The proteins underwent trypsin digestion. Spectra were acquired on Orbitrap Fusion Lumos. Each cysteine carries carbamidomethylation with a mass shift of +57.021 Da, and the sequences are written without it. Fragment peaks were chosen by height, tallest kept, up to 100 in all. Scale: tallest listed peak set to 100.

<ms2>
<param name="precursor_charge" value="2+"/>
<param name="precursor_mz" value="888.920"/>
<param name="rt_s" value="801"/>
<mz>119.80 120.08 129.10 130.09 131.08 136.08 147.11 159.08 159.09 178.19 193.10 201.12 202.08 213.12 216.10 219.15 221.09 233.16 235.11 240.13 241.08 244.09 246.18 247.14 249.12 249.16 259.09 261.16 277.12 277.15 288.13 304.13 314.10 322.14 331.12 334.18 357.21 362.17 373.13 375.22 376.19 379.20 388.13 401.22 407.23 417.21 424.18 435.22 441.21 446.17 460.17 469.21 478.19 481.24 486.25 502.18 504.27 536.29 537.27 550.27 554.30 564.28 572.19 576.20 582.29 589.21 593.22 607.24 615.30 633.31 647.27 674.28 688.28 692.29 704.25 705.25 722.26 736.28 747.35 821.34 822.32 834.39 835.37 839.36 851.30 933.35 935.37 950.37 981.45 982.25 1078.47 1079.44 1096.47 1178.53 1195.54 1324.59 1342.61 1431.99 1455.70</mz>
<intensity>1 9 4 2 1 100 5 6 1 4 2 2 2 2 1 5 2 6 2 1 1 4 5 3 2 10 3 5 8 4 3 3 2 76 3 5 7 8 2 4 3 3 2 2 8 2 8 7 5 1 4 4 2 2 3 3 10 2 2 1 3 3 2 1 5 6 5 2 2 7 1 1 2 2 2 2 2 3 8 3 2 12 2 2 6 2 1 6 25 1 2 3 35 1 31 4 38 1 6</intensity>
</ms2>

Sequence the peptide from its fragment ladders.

The 2+ precursor ion, m/z 888.920, has neutral mass 1775.825 Da.

y ions, from the C-terminus, starting at water plus a proton (19.018):
y1 147.11: +128.09 = K
y2 246.18: +99.07 = V
y3 375.22: +129.04 = E
y4 504.27: +129.05 = E
y5 633.31: +129.04 = E
y6 747.35: +114.04 = N
y8 981.45: +234.10 = maybe A + Y, or F + S, or H + P; order not shown
y9 1096.47: +115.02 = D
y10 1195.54: +99.07 = V
y11 1342.61: +147.07 = F
y12 1455.70: +113.09 = L/I
Spacing between the final y ion and MH+: 321.13 = a gap, not read here

b ladder, starting at 1.007 for a proton, read from the N-terminus:
b2 159.08: +158.07 = maybe A + S, or G + T; order not shown
b3 322.14: +163.06 = Y
b4 435.22: +113.08 = L/I
b5 582.29: +147.07 = F

Result: [gap 158.07]YLFVD[gap 234.10]NEEEVK, incomplete where a mass is shown. Any L could be I.

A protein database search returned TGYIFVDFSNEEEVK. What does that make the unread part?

158.07: TG, 158.069 by calculation
234.10: FS, 234.100 by calculation
The peptide's calculated mass is 1775.825 Da.

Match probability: 0.99
Explained peaks: F immonium = 120.08 | y1-H2O = 129.10 | y1-NH3 = 130.09 | a2 = 131.08 | Y immonium = 136.08 | y1 = 147.11 | b2 = 159.08 | int(GY-CO) = 193.10 | int(SN) = 202.08 | int(NE-CO) = 216.10 | int(FV-CO) = 219.15 | int(GY) = 221.09 | int(IF-CO) = 233.16 | int(FS) = 235.11 | int(EE-H2O) = 241.08 | int(NE) = 244.09 | y2 = 246.18 | int(FV) = 247.14 | int(YI-CO) = 249.16 | int(EE) = 259.09 | int(IF) = 261.16 | int(YI) = 277.15 | b3-H2O = 304.13 | b3 = 322.14 | int(SNE) = 331.12 | int(GYI) = 334.18 | y3-H2O = 357.21 | int(FVD) = 362.17 | int(NEE) = 373.13 | y3 = 375.22 | a4 = 407.23 | b4-H2O = 417.21 | b4 = 435.22 | int(SNEE) = 460.17 | int(FSNE) = 478.19 | int(GYIF) = 481.24 | y4-H2O = 486.25 | int(NEEE) = 502.18 | y4 = 504.27 | a5 = 554.30 | b5-H2O = 564.28 | b5 = 582.29 | y5-H2O = 615.30 | y5 = 633.31 | y6 = 747.35 | y8 = 981.45 | y9-H2O = 1078.47 | y9-NH3 = 1079.44 | y9 = 1096.47 | y10 = 1195.54 | y11-H2O = 1324.59 | y11 = 1342.61 | y12 = 1455.70